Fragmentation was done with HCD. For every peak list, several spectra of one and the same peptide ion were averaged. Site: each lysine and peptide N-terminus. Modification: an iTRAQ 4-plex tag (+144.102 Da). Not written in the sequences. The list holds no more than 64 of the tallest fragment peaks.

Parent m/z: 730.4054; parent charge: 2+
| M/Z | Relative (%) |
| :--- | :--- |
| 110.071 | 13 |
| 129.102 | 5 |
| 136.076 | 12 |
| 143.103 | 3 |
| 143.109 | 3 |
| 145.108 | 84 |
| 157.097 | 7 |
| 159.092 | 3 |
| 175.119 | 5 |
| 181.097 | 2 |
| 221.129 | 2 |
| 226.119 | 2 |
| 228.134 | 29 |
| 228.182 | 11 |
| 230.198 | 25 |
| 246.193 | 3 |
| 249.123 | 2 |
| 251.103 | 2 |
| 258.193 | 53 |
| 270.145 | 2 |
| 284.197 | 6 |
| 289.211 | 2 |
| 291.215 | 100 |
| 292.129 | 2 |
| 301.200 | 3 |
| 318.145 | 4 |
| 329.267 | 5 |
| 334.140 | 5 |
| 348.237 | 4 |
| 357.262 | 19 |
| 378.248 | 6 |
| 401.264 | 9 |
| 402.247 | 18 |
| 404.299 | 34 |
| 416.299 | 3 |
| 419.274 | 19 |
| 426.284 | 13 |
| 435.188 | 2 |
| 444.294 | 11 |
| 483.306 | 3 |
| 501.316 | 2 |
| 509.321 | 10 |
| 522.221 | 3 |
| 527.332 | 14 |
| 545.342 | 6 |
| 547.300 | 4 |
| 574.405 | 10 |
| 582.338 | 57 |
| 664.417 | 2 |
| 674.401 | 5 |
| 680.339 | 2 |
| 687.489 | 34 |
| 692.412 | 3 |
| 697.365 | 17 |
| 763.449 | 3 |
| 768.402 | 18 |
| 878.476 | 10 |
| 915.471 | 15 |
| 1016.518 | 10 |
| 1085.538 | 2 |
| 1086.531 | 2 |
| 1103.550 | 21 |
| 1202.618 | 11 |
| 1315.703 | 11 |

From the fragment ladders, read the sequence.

Precursor record: m/z 730.4054 | charge 2+ | neutral mass 1458.796 Da.

y series, read from the C-terminus, beginning at water plus a proton (19.018):
y1 291.215: +272.197 = K(+144.10)
y2 419.274: +128.059 = Q
y3 582.338: +163.064 = Y
y4 697.365: +115.027 = D
y5 768.402: +71.037 = A
y6 915.471: +147.069 = F
y7 1016.518: +101.047 = T
y8 1103.550: +87.032 = S
y9 1202.618: +99.068 = V
Delta (MH+ - last y): 257.19 = L/I with the terminal +144.10

For the b series, read from the N-terminus and start from a proton (1.007):
b1 258.193: +257.186 = L/I with the terminal +144.10
b2 357.262: +99.069 = V
b3 444.294: +87.032 = S
b4 545.342: +101.048 = T
b5 692.412: +147.070 = F
b6 763.449: +71.037 = A
b7 878.476: +115.027 = D
The gap from the last b ion to the whole peptide (MH+, less water) is 563.32, which corresponds to an unread stretch

Peptide match LVSTFADYQK; calc. mass 1458.796 Da. Telling L from I takes more than these masses.

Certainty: 99%
Peaks accounted for: 291.215: y1; 145.108: cleaved tag; 582.338: y3; 258.193: b1; 230.198: a1; 1103.550: y8; 357.262: b2; 419.274: y2; 402.247: y2-NH3; 768.402: y5; 697.365: y4; 915.471: y6; 527.332: b4-H2O; 426.284: b3-H2O; 136.076: Imm-Y; 1202.618: y9; 444.294: b3; 878.476: b7; 1016.518: y7; 401.264: y2-H2O; 545.342: b4; 334.140: int(FAD); 674.401: b5-H2O; 329.267: a2; 692.412: b5; 763.449: b6; 416.299: a3; 1086.531: y8-NH3; 1085.538: y8-H2O; 435.188: int(TFAD); 292.129: int(YQ); 221.129: int(TF-CO); 664.417: a5; 680.339: y4-NH3; 249.123: int(TF)